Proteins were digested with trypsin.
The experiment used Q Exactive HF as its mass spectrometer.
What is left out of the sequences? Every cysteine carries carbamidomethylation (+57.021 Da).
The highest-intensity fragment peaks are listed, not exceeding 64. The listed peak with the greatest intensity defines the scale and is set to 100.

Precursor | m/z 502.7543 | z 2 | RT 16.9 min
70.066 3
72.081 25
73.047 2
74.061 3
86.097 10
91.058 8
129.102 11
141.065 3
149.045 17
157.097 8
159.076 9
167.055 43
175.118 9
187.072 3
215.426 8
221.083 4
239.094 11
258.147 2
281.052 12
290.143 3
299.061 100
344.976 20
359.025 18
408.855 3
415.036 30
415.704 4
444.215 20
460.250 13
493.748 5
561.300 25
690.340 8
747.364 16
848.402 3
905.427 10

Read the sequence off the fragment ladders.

From precursor m/z 502.7543 and charge 2+, the neutral mass comes to 1003.494 Da.

The y-ion series, read from the C-terminus, with a start of 19.018 (water plus a proton):
y1 175.118: +156.100 = R
y2 290.143: +115.025 = D
y4 460.250: +170.107 = a gap that may be A + V, or G + L/I (this step gives no order)
y5 561.300: +101.050 = T
y6 690.340: +129.040 = E
y7 747.364: +57.024 = G
y8 848.402: +101.038 = T
y9 905.427: +57.025 = G
Subtracting the last y ion from MH+: 99.07 = V

b ions: N-terminus first, starting mass one proton (1.007):
b? 157.097: +156.090 = a gap that may be R, or G + V (this step gives no order)
b? 258.147: +101.050 = T
b? 444.215: +186.068 = a gap that may be W, or A + D, or E + G (this step gives no order)

From these steps alone: VGTGET{170.107}DR.

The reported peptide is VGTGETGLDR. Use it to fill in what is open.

170.107: GL, 170.106 by calculation
The peptide's calculated mass is 1003.493 Da.

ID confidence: 99%
Peak identities: immonium V at 72.08, immonium T at 74.06, immonium L/I at 86.10, a2 at 129.10, b2 at 157.10, y1 at 175.12, b3 at 258.15, y2 at 290.14, y8-18^2+ at 415.70, b5 at 444.22, y4 at 460.25, parent-18^2+ at 493.75, y5 at 561.30, y6 at 690.34, y7 at 747.36, y8 at 848.40, y9 at 905.43